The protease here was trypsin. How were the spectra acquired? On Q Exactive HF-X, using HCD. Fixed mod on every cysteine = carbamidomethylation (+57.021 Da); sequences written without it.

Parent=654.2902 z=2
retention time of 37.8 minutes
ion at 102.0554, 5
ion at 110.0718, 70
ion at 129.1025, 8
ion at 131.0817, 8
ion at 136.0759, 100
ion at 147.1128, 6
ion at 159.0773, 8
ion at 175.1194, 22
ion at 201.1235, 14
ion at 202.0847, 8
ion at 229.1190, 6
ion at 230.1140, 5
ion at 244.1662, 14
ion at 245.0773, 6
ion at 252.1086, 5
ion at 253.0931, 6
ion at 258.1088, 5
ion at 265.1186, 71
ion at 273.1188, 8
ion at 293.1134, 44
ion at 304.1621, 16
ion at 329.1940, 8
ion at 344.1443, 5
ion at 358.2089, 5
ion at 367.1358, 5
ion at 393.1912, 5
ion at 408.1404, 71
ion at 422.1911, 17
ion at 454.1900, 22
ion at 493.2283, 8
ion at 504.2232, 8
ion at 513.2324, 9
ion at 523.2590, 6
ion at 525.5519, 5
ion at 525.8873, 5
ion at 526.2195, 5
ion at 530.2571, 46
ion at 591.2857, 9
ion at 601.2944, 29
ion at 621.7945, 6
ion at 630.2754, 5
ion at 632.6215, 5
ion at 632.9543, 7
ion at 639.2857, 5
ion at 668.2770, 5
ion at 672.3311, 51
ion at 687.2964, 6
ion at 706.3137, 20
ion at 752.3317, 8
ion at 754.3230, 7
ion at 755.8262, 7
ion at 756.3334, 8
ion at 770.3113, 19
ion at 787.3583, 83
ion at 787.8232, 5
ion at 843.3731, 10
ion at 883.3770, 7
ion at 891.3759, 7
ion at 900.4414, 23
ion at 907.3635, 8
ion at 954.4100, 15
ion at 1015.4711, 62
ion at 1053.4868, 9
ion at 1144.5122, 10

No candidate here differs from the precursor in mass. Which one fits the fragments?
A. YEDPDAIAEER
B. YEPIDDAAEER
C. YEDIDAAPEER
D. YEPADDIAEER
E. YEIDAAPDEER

C, sequence YEDIDAAPEER. Compare the matched b and y ions: 7 for A, 5 for B, 11 for C, 5 for D and 6 for E.

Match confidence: 99%
Identified fragments: imm E (102.0554), imm Y (136.0759), y1 (175.1194), internal DI-CO (201.1235), internal DI (229.1190), internal ED (245.0773), internal DAA (258.1088), a2 (265.1186), b2 (293.1134), y2 (304.1621), internal DID (344.1443), b3 (408.1404), y4-NH3 (513.2324), y4 (530.2571), y5 (601.2944), y6 (672.3311), y7 (787.3583), y8 (900.4414), y9 (1015.4711), y10 (1144.5122)
Further peaks fit a co-eluting peptide: ASGGLHNDM[Oxidation]AVHDFDMAR [z=3] - b2 (159.0773), b4 (273.1188), b6 (523.2590), b8 (752.3317), y6 (754.3230), y7 (891.3759)